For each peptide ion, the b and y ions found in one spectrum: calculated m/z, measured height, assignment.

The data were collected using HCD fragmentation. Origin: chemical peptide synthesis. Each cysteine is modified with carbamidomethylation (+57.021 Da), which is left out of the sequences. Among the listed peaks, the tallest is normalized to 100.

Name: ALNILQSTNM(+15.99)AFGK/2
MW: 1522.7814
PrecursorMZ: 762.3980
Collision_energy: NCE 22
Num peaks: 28
147.1128 4 y1
185.1284 9 b2
204.1343 40 y2
299.1714 65 b3
351.2027 20 y3
412.2554 80 b4
422.2398 12 y4
525.3395 46 b5
556.7739 5 y10++
569.2752 6 y5
613.3159 2 y11++
653.3981 24 b6
670.3373 22 y12++
683.3181 16 y6
726.8794 3 y13++
740.4301 9 b7
784.3658 24 y7
841.4778 3 b8
871.3978 82 y8
955.5208 2 b9
999.4564 100 y9
1102.5562 5 b10
1112.5405 91 y10
1173.5933 9 b11
1225.6245 15 y11
1320.6616 18 b12
1339.6675 6 y12
1377.6831 3 b13

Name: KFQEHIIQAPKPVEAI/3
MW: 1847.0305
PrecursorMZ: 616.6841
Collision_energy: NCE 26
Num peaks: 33
132.1019 55 y1
203.1390 44 y2
276.1707 2 b2
332.1816 3 y3
335.6690 13 b5++
377.2289 6 y7++
392.2110 31 b6++
412.7475 2 y8++
448.7531 30 b7++
476.7767 2 y9++
512.7823 37 b8++
528.3028 12 y5
533.3188 2 y10++
548.3009 38 b9++
596.8273 4 b10++
656.3978 2 y6
658.3903 2 y12++
660.8748 8 b11++
670.3307 29 b5
709.4012 2 b12++
753.4505 39 y7
758.9354 22 b13++
783.4148 30 b6
786.9409 3 y14++
823.4567 67 b14++
824.4876 29 y8
858.9752 100 b15++
860.4750 13 y15++
896.4988 17 b7
952.5462 16 y9
1024.5575 9 b8
1065.6302 8 y10
1095.5946 16 b9

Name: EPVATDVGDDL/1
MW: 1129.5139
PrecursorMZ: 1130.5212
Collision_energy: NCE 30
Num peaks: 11
247.1288 30 y2
326.1711 41 b3
397.2082 73 b4
419.1772 24 y4
498.2558 35 b5
518.2457 70 y5
613.2828 100 b6
633.2726 24 y6
712.3512 73 b7
805.3574 30 y8
999.4266 22 b10

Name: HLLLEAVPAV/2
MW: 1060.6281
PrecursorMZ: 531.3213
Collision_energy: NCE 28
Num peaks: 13
118.0863 3 y1
189.1234 4 y2
251.1503 6 b2
286.1761 100 y3
339.2027 2 b6++
364.2343 4 b3
385.2445 1 y4
388.7369 3 b7++
477.3184 4 b4
606.3610 7 b5
677.3981 39 b6
776.4665 74 b7
944.5564 4 b9

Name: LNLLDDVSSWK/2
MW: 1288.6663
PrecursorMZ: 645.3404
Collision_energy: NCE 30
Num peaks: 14
147.1128 4 y1
228.1343 100 b2
333.1921 8 y2
341.2183 40 b3
420.2242 9 y3
454.3024 2 b4
507.2562 16 y4
531.7769 2 y9++
606.3246 13 y5
721.3515 17 y6
836.3785 90 y7
949.4625 74 y8
1062.5466 54 y9
1176.5895 13 y10

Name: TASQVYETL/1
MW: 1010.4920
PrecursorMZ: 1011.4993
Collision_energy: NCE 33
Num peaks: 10
132.1019 8 y1
173.0921 100 b2
233.1496 32 y2
260.1241 22 b3
362.1922 4 y3
388.1827 100 b4
487.2511 83 b5
525.2555 5 y4
650.3144 11 b6
779.3570 5 b7